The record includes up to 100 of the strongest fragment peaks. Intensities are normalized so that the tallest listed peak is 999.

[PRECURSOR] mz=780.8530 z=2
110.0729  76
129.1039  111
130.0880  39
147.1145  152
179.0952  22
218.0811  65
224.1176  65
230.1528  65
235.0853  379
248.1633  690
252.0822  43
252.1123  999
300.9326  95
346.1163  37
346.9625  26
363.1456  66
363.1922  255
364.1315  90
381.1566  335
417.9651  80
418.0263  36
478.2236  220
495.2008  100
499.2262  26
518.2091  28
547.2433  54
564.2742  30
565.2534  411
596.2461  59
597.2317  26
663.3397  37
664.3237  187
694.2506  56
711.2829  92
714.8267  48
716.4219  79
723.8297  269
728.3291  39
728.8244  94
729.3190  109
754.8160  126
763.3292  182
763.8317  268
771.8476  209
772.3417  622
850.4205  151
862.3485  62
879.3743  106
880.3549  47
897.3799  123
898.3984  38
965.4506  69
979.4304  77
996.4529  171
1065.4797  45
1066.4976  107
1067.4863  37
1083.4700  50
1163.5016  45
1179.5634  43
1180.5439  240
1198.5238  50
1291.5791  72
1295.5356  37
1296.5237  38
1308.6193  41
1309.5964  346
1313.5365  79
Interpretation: NHENTDSVVSN(deam)DTK (confidence 0.99)
Modifications: deamidation on N11
Chemical formula: C61H97N19O29
Theoretical neutral mass: 1559.6700 Da
Precursor error: +13.8 ppm
Bond coverage: 12 of 13
Marked peaks:
110.0729 → imm H
129.1039 → y1-H2O+
130.0880 → y1-NH3+
147.1145 → y1+
224.1176 → a2+
230.1528 → y2-H2O+
235.0853 → b2-NH3+
248.1633 → y2+
252.1123 → b2+
363.1456 → b3-H2O+
363.1922 → y3+
364.1315 → b3-NH3+
381.1566 → b3+
478.2236 → y4+
495.2008 → b4+
547.2433 → y5-H2O+
565.2534 → y5+
596.2461 → b5+
664.3237 → y6+
694.2506 → b6-NH3+
711.2829 → b6+
714.8267 → y13-H2O++
723.8297 → y13++
771.8476 → p-H2O++
772.3417 → p-NH3++
850.4205 → y8+
879.3743 → b8-H2O+
880.3549 → b8-NH3+
897.3799 → b8+
965.4506 → y9+
979.4304 → b9-NH3+
996.4529 → b9+
1065.4797 → b10-H2O+
1066.4976 → y10+
1083.4700 → b10+
1163.5016 → y11-NH3+
1180.5439 → y11+
1198.5238 → b11+
1291.5791 → y12-H2O+
1295.5356 → b12-H2O+
1296.5237 → b12-NH3+
1309.5964 → y12+
1313.5365 → b12+

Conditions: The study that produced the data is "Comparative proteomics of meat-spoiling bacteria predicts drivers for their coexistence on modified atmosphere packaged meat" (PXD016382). Experimental condition: material: bacterial cells; medium: meat simulation medium; time: exponential growth phase. Peptides were generated by digestion with trypsin. Spectra were acquired by HCD fragmentation; the instrument was Q Exactive HF-X.